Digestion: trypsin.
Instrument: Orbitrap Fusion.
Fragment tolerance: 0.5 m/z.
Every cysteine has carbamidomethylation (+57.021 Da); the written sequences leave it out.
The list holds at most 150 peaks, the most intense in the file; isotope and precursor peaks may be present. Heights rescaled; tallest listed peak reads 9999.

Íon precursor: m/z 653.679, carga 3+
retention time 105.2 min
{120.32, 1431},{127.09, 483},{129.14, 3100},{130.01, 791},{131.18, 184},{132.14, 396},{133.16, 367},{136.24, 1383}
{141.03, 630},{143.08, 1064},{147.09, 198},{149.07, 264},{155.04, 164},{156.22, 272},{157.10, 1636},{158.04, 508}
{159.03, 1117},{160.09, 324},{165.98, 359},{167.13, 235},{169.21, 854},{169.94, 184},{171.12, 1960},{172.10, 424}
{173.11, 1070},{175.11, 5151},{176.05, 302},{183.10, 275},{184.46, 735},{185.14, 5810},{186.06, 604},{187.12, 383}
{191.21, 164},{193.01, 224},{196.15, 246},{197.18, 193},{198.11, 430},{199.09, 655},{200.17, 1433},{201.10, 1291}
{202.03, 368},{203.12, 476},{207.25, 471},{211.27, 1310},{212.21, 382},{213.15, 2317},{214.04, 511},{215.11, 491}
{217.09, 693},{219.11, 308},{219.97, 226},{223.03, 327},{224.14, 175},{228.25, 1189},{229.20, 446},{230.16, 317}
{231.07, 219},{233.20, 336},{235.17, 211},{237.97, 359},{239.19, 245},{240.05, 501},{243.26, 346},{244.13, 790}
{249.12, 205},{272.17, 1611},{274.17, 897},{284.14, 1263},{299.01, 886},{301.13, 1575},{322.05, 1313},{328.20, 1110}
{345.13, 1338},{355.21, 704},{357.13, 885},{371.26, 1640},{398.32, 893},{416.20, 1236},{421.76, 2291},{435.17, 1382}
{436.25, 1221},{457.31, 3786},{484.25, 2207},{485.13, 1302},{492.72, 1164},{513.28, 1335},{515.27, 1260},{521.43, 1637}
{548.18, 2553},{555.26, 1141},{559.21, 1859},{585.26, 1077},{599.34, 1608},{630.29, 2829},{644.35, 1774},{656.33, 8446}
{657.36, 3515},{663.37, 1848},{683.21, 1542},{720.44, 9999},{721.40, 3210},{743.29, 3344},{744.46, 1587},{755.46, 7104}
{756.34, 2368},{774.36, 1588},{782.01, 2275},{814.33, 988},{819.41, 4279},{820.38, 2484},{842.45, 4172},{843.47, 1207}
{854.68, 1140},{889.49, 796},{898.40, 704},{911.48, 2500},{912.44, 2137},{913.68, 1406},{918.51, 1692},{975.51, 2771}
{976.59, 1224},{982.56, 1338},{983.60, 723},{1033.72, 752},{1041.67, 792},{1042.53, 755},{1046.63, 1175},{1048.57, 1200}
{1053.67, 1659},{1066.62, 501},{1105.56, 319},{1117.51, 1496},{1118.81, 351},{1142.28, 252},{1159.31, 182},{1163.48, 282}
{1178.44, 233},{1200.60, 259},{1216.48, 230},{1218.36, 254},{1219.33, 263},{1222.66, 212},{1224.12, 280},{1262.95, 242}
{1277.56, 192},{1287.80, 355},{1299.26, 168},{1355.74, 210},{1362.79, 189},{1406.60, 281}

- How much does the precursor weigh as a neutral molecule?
  From (m/z − 1.00728) × 3 we get 1958.015 Da.

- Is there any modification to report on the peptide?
  Yes: oxidation on M19.

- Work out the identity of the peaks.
  175.11 y1 +R
322.05 y2 +M[+15.9949]
435.17 y3 +L
548.18 y4 +L
663.37 y5 +D
720.44 y6 +G
819.41 y7 +V
918.51 y8 +V
975.51 y9 +G
1046.63 y10 +A
1117.51 y11 +A
559.21 y11^2
1287.80 y13 +AV
213.15 b2 +IV
328.20 b3 +D
743.29 b8
842.45 b9 +V
457.31 b10^2 +A
492.72 b11^2 +A
521.43 b12^2 +G
157.10 y1-H2O
185.14 a2
644.35 y13^2 or a7
721.40 y6 iso1
744.46 b8 iso1
820.38 y7 iso1
843.47 b9 iso1
976.59 y9 iso1

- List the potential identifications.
  * IVDDTGAAVAAGVVGDLLM[+15.9949]R, probability 0.99

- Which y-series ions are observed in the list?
  y1, y2, y3, y4, y5, y6, y7, y8, y9, y10, y11 and y13.

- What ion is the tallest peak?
  m/z 720.44 is labelled y6, which refers to the last 6 residues (GDLLMR), charge 1+.

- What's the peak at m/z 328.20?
  Peak m/z 328.20 -> b3: the first 3 residues (IVD), charge 1+.